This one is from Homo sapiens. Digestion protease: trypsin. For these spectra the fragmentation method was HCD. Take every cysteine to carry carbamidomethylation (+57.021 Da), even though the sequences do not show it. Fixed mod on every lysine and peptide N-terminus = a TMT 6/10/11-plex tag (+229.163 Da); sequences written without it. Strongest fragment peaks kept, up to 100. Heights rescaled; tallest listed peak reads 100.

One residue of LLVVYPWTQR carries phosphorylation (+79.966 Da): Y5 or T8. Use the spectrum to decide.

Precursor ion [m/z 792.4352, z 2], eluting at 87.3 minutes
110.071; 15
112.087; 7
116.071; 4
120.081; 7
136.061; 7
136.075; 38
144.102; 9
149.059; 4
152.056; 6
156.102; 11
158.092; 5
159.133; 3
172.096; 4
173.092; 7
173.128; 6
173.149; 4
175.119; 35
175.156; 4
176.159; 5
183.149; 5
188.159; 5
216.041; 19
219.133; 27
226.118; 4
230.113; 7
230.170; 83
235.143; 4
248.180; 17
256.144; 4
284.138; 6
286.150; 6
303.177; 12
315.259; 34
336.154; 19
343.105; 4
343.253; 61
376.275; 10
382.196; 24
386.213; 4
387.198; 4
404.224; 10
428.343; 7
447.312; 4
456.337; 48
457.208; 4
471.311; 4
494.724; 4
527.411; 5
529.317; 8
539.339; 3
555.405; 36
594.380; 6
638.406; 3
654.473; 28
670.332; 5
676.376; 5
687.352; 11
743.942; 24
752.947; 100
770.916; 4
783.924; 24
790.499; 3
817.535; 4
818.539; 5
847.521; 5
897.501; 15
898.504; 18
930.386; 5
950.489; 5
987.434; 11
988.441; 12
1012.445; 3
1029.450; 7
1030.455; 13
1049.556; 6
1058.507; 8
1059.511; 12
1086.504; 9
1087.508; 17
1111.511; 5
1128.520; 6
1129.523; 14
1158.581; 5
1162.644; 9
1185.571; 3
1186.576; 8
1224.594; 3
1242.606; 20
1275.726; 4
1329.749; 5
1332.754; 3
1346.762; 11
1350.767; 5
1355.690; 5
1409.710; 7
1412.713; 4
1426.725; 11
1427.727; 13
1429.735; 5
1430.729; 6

Supporting ion data: y3 at 404.224, y5 at 687.352 and b5 at 897.501. Fit: Y5, not T8. The location is Y5: LLVVY(+79.97)PWTQR.

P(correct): 0.90
Matched peaks:
112.087  Imm-R-NH3
136.075  Imm-Y
158.092  y1-NH3
175.119  y1
216.041  Imm-Y(ph)
230.170  cleaved tag
286.150  y2-NH3
303.177  y2
315.259  a1
343.253  b1
386.213  y3-H2O
387.198  y3-NH3
404.224  y3
428.343  a2
456.337  b2
527.411  a3
555.405  b3
654.473  b4
670.332  y5-NH3
687.352  y5
897.501  b5
930.386  y6
1029.450  y7
1128.520  y8